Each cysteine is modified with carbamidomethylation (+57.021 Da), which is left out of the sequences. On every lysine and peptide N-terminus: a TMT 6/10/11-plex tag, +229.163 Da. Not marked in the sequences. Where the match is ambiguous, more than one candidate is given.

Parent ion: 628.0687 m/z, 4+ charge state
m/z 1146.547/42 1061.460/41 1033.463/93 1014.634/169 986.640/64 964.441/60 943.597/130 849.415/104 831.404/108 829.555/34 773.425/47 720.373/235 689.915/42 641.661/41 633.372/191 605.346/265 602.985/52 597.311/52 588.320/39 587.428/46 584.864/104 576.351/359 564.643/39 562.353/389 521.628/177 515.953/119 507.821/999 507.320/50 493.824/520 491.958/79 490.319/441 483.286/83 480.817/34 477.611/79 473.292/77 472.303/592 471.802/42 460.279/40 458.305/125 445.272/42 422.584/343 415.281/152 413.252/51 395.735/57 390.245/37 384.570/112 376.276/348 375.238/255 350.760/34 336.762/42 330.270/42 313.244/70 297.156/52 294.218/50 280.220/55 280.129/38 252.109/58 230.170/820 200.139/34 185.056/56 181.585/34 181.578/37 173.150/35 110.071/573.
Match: KIENAHNLS(+79.97)DEDDNK
Confidence in the match: 99%
Could also be: nothing close
Mods: phosphorylation on S9 | Molecular formula: C94[13C]12H173N25[15N]3O39P | Precursor mass error: -0.4 ppm | Explained intensity: 69% | From protein: Uncharacterized protein (PF3D7_0521000, Q8I3Q2) | Protein positions: 196-210 | Species: Plasmodium falciparum | Observed mass: 2508.246 Da | Residues whose order the peaks leave open: none
Labelled peaks: imm. H at 110.071, intact tag at 230.170, internal HN at 252.109, b1(2+) at 294.218, b2(2+) at 350.760, y1 at 376.276, b6(3+) at 384.570, b3(2+) at 415.281, b7(3+) at 422.584, b8(3+) at 460.279, b4(2+) at 472.303, y2-NH3 at 473.292, y2 at 490.319, b5(2+) at 507.821, b6(2+) at 576.351, b1 at 587.428, y3-NH3 at 588.320, y3 at 605.346, b7(2+) at 633.372, b8(2+) at 689.915, y4 at 720.373, b3 at 829.555, y5-H2O at 831.404, y5 at 849.415, b4 at 943.597, y6 at 964.441, a5 at 986.640, b5 at 1014.634, y7-H3PO4 at 1033.463, y8-H3PO4 at 1146.547

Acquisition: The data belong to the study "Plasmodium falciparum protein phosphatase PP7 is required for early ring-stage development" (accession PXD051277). The specimen is from Plasmodium falciparum 3D7. Conditions of this sample: strain: 3D7 DiCre PP7-HA:loxP; material: schizonts (saponin-lysed parasite pellet); medium: RPMI 1640 with Albumax II in human erythrocytes; extract: SMOAC phosphopeptide enrichment, basic reversed-phase fractionation; tmt channels: vehicle (DMSO) vs rapamycin-induced PP7 disruption, 5 each; fraction: fraction 4. Enzyme used for proteolysis: trypsin. Instrument: Orbitrap Eclipse; fragmentation: HCD.